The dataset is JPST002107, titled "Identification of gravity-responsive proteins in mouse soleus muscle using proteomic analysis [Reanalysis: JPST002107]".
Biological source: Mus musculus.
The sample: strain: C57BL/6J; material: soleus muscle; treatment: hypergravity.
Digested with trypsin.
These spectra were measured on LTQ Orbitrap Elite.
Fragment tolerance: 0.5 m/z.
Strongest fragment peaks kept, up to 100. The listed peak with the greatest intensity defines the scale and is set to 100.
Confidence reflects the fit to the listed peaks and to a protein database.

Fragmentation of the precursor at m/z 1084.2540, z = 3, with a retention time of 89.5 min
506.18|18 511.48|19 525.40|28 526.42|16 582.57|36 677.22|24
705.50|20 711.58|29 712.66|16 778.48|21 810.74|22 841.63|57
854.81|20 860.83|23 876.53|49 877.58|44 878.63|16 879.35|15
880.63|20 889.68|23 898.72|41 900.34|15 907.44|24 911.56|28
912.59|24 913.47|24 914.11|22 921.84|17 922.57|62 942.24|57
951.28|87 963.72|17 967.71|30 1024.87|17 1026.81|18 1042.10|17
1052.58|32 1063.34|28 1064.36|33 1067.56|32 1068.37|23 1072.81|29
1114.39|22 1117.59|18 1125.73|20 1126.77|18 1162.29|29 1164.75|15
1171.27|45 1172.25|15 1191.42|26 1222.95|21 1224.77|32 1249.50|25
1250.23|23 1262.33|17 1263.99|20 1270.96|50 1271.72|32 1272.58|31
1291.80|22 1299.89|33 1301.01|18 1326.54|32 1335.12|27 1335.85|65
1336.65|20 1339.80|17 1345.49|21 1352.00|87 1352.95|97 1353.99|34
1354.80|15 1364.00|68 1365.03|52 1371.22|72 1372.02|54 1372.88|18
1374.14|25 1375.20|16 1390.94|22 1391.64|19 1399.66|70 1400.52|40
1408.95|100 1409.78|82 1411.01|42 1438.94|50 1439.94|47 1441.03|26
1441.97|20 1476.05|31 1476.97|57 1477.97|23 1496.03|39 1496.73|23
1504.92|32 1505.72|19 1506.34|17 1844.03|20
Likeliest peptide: not identified
Precursor neutral mass: 3249.740 Da